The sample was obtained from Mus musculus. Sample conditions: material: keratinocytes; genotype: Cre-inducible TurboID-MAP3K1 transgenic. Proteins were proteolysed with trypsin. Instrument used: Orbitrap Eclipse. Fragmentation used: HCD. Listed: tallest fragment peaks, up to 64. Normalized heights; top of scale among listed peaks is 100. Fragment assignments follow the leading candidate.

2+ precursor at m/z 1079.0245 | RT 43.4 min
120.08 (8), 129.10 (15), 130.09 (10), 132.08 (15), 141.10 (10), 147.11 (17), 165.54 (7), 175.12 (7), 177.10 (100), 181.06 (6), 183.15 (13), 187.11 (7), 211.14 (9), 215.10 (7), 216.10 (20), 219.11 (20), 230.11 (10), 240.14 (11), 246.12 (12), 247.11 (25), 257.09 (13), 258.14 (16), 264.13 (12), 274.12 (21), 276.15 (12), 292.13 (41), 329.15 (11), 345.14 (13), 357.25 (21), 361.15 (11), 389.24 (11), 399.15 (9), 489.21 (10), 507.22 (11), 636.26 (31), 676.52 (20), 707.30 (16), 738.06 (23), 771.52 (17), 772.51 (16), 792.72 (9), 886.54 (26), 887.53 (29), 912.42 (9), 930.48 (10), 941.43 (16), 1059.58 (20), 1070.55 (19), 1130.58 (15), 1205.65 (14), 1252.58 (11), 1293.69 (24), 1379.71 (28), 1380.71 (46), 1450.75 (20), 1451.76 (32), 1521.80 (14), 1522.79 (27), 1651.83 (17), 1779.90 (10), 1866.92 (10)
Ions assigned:
mz,ion
147.11,y1 +K
276.15,y2 +E
389.24,y3 +I
771.52,y6 +RLL
886.54,y7 +D
1205.65,y10 +FGD
1379.71,y12 +SS
1450.75,y13 +A
1521.80,y14 +A
292.13,b2 +(+57.02)-FS
507.22,b4 +SQ
636.26,b5 +E
707.30,b6 +A
129.10,y1-H2O
130.09,y1-NH3
258.14,y2-H2O
274.12,b2-H2O
361.15,b3-H2O
489.21,b4-H2O
177.10,a1
264.13,a2
216.10,internal-SQ
230.11,internal-AAS
329.15,internal-QEA
345.14,internal-SQE
120.08,Imm-F
887.53,y7 M+1
1380.71,y12 M+1
1451.76,y13 M+1
Interpretation: (+57.02)-FSSQEAASSFGDDRLLIEK
Reliability: favoured
Competing matches: -
Neutral mass: 2156.034 Da